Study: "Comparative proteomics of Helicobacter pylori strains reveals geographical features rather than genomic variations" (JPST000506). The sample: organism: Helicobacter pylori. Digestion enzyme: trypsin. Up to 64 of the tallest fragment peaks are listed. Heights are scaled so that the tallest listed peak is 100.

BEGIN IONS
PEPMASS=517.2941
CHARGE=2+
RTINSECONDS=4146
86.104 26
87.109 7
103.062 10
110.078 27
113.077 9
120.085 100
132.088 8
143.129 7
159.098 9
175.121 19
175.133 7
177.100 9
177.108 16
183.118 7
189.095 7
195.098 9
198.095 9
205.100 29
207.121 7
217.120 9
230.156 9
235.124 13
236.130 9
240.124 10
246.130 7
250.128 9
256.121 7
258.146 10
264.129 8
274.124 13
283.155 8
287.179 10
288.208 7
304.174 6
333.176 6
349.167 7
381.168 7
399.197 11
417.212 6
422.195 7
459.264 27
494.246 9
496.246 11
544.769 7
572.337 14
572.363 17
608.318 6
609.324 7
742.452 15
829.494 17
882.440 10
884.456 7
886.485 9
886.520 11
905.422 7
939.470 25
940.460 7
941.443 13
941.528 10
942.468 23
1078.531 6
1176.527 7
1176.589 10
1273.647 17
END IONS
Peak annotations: {"a1": 120.09, "y1": 175.12, "a2": 177.10, "b2": 205.10, "int SGI": 258.15, "a3": 264.13, "b3-H2O": 274.12, "y2": 288.21, "b4": 349.17, "y4": 459.26, "y5": 572.36, "y7": 742.45, "y8": 829.49, "y9": 886.52}
Top hit: FGSGILGNLR
Confidence: 0.99
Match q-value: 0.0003
Neutral mass: 1032.574 Da
Order taken from the database: G7-N8